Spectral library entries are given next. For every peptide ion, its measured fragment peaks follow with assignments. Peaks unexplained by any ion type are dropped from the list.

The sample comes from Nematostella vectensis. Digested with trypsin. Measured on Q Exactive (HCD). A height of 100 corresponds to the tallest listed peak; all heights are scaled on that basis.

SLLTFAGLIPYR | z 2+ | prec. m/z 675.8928
120.081, 39 immonium F
136.076, 27 immonium Y
173.129, 78 a2
175.119, 26 y1
187.144, 12 internal LT-28
197.129, 10 internal LT-18
201.123, 88 b2
215.140, 21 internal LT
221.128, 10 internal TF-28
227.174, 3 internal LL
233.129, 3 internal PY-28
242.149, 4 internal AGL
249.125, 8 internal TF
261.124, 3 internal PY
296.197, 3 b3-18
314.206, 20 b3
397.245, 18 b4-18
415.252, 20 b4
418.210, 15 y3-17
435.235, 80 y3
544.315, 3 b5-18
548.319, 38 y4
566.828, 3 y10-18^2
615.352, 5 b6-18
661.402, 10 y5
666.885, 5 prec-18^2
672.370, 5 b7-18
718.424, 100 y6
789.461, 95 y7
936.529, 60 y8
1037.578, 60 y9
1150.668, 17 y10
Match probability: 99%